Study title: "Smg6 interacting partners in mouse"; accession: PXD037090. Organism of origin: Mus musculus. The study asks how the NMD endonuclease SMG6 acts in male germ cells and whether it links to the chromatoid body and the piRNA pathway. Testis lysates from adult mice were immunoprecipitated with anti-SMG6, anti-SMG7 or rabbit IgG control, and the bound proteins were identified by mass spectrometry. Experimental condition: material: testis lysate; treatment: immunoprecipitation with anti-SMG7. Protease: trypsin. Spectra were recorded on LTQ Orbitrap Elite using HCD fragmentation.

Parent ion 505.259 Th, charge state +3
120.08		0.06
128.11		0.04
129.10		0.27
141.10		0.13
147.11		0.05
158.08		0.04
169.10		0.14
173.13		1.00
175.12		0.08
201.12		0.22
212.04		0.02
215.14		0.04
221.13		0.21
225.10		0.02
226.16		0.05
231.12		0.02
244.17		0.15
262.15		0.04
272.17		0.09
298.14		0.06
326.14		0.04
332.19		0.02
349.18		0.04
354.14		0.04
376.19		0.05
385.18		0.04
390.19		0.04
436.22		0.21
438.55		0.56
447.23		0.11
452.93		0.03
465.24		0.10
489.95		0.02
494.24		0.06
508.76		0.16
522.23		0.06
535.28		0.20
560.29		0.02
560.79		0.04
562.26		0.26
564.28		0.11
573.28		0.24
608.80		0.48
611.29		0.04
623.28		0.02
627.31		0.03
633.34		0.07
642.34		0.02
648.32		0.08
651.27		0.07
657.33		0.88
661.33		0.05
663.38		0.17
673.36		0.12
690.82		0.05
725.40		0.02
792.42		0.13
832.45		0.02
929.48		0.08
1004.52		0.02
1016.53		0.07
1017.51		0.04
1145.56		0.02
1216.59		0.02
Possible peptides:
- TVPAESHEKVSSSR: confident, 99%
Modified residues: none | Molecular formula: C62H104N20O24 | Cleavages seen: 12 of 13 | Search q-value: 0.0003 | Organism: Mus musculus | Measured neutral mass: 1512.755 Da
Explained peaks:
m/z 141.10: PA-CO internal
m/z 169.10: PA internal
m/z 173.13: a2
m/z 175.12: y1
m/z 201.12: b2
m/z 225.10: SH internal
m/z 262.15: y2
m/z 298.14: PAE internal
m/z 332.19: y6++
m/z 349.18: y3
m/z 354.14: ESH internal
m/z 385.18: PAES internal
m/z 436.22: y4
m/z 438.55: y12+++
m/z 465.24: y8++
m/z 508.76: y9++
m/z 522.23: PAESH internal
m/z 535.28: y5
m/z 564.28: y10-H2O++
m/z 573.28: y10++
m/z 608.80: y11++
m/z 648.32: y12-H2O++
m/z 651.27: PAESHE internal
m/z 657.33: y12++
m/z 661.33: b13-H2O++
m/z 663.38: y6
m/z 792.42: y7
m/z 929.48: y8
m/z 1145.56: y10
m/z 1216.59: y11